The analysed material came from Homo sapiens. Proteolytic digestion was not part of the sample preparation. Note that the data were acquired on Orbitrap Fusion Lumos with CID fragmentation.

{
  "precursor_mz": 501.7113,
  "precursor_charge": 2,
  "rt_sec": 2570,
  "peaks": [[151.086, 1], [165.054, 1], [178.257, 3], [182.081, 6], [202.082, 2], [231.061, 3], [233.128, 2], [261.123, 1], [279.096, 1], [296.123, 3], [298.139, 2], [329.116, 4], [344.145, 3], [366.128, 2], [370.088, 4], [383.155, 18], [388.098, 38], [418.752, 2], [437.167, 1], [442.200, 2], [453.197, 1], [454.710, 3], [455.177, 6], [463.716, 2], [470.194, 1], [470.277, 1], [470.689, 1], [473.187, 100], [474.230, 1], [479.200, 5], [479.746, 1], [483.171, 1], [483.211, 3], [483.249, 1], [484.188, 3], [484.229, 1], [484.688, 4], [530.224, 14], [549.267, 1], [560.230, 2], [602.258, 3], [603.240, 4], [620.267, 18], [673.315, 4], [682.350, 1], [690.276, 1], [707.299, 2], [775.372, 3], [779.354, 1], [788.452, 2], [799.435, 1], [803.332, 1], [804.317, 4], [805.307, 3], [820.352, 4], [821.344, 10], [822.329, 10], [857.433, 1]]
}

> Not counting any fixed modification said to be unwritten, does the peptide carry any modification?
No reportable modification.

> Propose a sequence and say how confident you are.
VSDGNFSNY, very high, 99%

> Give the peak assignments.
y1 +Y: 182.081
y2 +N: 296.123
y3 +S: 383.155
y4 +F: 530.224
b6: 620.267
b7 +S: 707.299
b8 +N: 821.344
y2-NH3: 279.096
y3-NH3: 366.128
b6-H2O: 602.258
b6-NH3: 603.240
b7-NH3: 690.276
b8-H2O: 803.332
b8-NH3: 804.317